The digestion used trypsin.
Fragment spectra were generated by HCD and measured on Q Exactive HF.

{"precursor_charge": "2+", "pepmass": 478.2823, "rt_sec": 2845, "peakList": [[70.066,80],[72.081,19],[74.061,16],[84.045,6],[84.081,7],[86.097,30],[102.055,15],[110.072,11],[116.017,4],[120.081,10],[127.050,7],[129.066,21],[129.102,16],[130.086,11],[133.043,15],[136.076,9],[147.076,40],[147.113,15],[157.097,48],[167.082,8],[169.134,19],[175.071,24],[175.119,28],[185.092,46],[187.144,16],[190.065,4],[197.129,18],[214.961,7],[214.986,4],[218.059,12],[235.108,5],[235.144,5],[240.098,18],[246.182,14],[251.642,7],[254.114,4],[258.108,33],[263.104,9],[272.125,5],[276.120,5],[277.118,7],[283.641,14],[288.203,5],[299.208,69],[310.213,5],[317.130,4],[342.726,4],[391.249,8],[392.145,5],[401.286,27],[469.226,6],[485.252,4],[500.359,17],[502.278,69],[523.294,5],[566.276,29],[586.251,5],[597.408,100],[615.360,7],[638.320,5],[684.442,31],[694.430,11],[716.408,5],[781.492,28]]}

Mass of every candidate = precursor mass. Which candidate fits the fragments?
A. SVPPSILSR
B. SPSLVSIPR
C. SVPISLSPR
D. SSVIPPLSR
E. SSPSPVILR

E, peptide SSPSPVILR. Series b and y, matched ions: 1 for A, 5 for B, 1 for C, 4 for D and 12 for E.

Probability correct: 99%
Ion assignments: 597.408 [y5+] | 70.066 [imm P] | 299.208 [y5++] | 157.097 [int SP-CO] | 185.092 [int SP] | 147.076 [a2+] | 684.442 [y6+] | 86.097 [imm L/I] | 175.119 [y1+] | 781.492 [y7+] | 401.286 [y3+] | 175.071 [b2+] | 72.081 [imm V] | 169.134 [int PV-CO] | 197.129 [int PV] | 500.359 [y4+] | 391.249 [y7++] | 167.082 [int SP-H2O] | 310.213 [int PVI] | 288.203 [y2+] | 272.125 [b3+] | 342.726 [y6++] | 254.114 [b3-H2O+]